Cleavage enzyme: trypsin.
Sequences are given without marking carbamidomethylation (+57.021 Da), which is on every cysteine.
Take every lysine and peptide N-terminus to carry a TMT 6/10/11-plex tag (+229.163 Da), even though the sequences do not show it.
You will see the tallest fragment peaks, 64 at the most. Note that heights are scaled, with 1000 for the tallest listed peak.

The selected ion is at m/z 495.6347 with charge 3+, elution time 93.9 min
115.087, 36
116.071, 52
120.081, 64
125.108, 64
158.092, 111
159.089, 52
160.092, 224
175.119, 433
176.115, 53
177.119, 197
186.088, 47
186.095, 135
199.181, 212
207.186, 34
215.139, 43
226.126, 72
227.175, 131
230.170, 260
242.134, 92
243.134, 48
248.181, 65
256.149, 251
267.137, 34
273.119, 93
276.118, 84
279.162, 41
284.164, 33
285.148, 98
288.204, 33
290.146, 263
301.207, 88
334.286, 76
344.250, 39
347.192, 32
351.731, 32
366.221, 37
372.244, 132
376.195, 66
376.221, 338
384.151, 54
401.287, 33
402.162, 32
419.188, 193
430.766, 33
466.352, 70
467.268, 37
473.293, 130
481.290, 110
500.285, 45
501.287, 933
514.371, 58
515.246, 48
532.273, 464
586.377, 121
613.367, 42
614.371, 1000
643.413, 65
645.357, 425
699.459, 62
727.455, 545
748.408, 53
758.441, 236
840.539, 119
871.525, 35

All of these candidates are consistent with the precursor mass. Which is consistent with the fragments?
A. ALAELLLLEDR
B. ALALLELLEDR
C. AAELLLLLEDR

Answer: C
Ion types: b and y; matched: 11 for A, 7 for B and 13 for C.

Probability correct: 0.99
What each peak is: {"y1-17": 158.092, "y1": 175.119, "int LL-28": 199.181, "int EL-28": 215.139, "int LL": 227.175, "intact tag": 230.170, "int EL": 243.134, "y2-17": 273.119, "y2": 290.146, "b1": 301.207, "a2": 344.250, "b2": 372.244, "y3-17": 402.162, "y3": 419.188, "a3": 473.293, "b3": 501.287, "y4-17": 515.246, "y4": 532.273, "a4": 586.377, "b4": 614.371, "y5": 645.357, "a5": 699.459, "b5": 727.455, "y6": 758.441, "b6": 840.539, "y7": 871.525}